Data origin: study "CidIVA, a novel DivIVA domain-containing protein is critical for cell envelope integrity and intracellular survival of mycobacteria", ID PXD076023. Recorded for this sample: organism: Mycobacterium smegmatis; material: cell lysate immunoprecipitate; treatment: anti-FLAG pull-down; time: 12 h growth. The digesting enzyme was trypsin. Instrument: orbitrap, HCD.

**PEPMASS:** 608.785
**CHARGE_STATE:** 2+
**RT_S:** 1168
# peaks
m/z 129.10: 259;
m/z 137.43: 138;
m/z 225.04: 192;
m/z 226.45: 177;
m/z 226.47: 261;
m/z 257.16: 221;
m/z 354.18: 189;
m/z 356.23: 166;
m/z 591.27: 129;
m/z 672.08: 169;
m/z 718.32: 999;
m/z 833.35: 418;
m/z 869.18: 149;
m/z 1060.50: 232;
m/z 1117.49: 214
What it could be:
1. VGGGIDPENACGK, highly likely, 90%
PTMs: none; Cleavages seen: 3 of 12; Observed mass: 1215.555 Da; Order not fixed by the main ion series: G2-I5, P7-K13
Matched peaks: 129.10 a2 | 718.32 y7 | 833.35 y8 | 1117.49 y12